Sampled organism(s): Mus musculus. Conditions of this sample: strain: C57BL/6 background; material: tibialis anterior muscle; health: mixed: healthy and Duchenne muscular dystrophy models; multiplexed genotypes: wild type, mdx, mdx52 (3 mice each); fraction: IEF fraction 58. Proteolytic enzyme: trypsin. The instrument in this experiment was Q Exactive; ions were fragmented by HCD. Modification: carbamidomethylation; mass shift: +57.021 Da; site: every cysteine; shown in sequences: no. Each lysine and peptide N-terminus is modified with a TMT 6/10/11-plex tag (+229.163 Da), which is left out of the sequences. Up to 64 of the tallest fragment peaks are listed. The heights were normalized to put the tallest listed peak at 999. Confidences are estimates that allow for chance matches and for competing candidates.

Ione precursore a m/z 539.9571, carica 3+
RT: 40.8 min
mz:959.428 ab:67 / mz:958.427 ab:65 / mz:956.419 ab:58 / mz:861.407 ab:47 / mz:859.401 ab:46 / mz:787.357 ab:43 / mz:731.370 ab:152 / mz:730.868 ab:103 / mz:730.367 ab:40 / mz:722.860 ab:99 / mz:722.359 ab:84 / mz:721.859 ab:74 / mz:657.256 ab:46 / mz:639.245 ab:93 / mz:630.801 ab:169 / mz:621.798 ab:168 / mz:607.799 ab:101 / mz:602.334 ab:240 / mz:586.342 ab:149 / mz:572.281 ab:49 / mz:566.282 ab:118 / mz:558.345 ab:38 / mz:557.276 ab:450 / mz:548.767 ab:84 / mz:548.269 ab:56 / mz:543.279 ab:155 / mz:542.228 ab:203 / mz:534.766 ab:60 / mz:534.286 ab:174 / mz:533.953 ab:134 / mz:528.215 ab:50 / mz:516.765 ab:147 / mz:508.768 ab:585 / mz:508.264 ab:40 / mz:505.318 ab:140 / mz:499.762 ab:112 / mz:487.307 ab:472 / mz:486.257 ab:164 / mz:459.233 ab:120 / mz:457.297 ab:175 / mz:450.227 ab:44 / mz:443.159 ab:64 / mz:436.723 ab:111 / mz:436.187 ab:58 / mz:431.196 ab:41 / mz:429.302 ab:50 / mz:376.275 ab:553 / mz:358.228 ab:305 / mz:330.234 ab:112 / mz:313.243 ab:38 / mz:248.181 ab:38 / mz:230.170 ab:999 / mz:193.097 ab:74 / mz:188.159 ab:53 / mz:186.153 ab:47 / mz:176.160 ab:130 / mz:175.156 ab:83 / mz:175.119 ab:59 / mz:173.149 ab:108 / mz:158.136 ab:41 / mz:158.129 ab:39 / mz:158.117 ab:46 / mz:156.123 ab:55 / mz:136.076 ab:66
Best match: no reliable match
Measured neutral mass: 1616.849 Da